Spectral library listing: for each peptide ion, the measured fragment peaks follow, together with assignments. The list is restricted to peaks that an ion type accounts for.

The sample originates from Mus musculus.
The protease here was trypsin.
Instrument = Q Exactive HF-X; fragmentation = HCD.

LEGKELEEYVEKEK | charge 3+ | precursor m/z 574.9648
129.10;93 (y1-H2O)
130.09;15 (y1-NH3)
136.08;79 (imm(Y))
147.11;20 (y1)
186.12;28 (int(GK))
215.14;100 (a2)
243.13;39 (b2)
258.14;28 (y2-H2O)
276.15;22 (y2)
297.16;18 (int(EGK-H2O))
315.17;16 (int(EGK))
316.68;5 (y5^2+)
369.18;7 (int(EKE-H2O))
387.19;6 (int(EKE))
398.21;13 (y6^2+)
404.25;26 (y3)
428.25;11 (b4)
444.21;11 (int(EGKE))
515.28;14 (y4-H2O)
533.29;49 (y4)
539.29;13 (b5-H2O)
557.29;21 (b5)
632.36;44 (y5)
670.37;7 (b6)
740.88;46 (y12^2+)
795.42;37 (y6)
796.40;32 (y13-H2O^2+)
796.89;17 (y13-NH3^2+)
805.40;35 (y13^2+)
906.45;6 (y7-H2O)
924.46;29 (y7)
928.47;17 (b8)
1035.50;4 (y8-H2O)
1036.49;3 (y8-NH3)
1053.51;18 (y8)
1091.53;6 (b9)
1166.59;17 (y9)
1277.61;4 (y10-H2O)
1278.62;4 (y10-NH3)
1295.63;15 (y10)
Est. probability: 99%

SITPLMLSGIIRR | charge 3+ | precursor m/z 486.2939
171.11;5 (int(GI))
173.13;100 (a2)
175.12;16 (y1)
183.15;13 (int(PL-CO))
201.12;35 (b2)
211.14;11 (int(PL))
215.14;2 (int(IT))
294.18;2 (int(ITP-H2O))
302.17;7 (b3)
312.19;4 (int(ITP))
342.18;4 (int(PLM))
385.91;11 (y10^3+)
407.77;5 (y7^2+)
473.29;19 (y8^2+)
529.83;21 (y9^2+)
578.36;61 (y10^2+)
628.88;47 (y11^2+)
684.42;5 (y6-NH3)
701.45;4 (y6)
797.50;3 (y7-NH3)
814.52;3 (y7)
928.54;3 (y8-NH3)
945.56;2 (y8)
1041.62;1 (y9-NH3)
Est. probability: 99%

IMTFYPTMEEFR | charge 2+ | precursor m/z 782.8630
120.08;100 (imm(F))
136.08;63 (imm(Y))
175.12;36 (y1)
217.14;46 (a2)
221.13;20 (int(TF-CO))
245.13;32 (b2)
249.12;22 (int(TF))
311.14;5 (int(FY))
322.19;14 (y2)
328.17;20 (b3-H2O)
346.18;17 (b3)
412.19;9 (int(TFY))
455.21;9 (y7^2+)
536.74;5 (y8^2+)
580.28;5 (y4)
812.36;6 (y6)
909.41;95 (y7)
1072.47;30 (y8)
1219.55;14 (y9)
1320.60;21 (y10)
Est. probability: 99%